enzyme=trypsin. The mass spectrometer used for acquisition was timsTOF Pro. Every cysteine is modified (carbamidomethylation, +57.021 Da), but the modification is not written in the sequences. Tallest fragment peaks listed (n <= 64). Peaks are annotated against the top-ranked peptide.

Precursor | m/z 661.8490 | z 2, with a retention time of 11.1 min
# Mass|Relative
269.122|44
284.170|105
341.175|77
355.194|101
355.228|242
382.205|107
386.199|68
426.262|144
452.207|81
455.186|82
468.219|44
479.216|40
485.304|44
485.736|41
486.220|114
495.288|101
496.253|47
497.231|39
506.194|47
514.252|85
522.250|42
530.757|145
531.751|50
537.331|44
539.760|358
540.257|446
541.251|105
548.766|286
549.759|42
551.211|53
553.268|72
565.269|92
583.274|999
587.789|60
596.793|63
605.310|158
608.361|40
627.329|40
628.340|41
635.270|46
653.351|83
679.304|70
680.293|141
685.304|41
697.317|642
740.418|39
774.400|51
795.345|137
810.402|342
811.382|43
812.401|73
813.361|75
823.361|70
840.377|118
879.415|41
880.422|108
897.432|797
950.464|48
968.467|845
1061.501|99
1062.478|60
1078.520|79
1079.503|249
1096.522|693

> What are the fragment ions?
y2+ 284.170
b3+ 355.228
int(ASLN) 386.199
b4+ 426.262
y4-H2O+ 468.219
y4+ 486.220
b5-H2O+ 495.288
y10-H2O++ 539.760
y10-NH3++ 540.257
y10++ 548.766
y5-H2O+ 565.269
y5+ 583.274
y11-NH3++ 596.793
y11++ 605.310
b6-H2O+ 608.361
y6-H2O+ 679.304
y6-NH3+ 680.293
y6+ 697.317
b7+ 740.418
y7+ 810.402
y8-H2O+ 879.415
y8+ 897.432
y9-H2O+ 950.464
y9+ 968.467
y10-H2O+ 1078.520
y10-NH3+ 1079.503
y10+ 1096.522

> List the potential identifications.
IIQASLNPSDHK (0.99)

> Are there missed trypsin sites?
None.

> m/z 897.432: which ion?
The annotation at m/z 897.432 is y8+, which stands for the last 8 residues (SLNPSDHK), charge 1+.

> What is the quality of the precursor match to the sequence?
Taking 661.8568 as the calculated m/z, the error equals -11.8 ppm.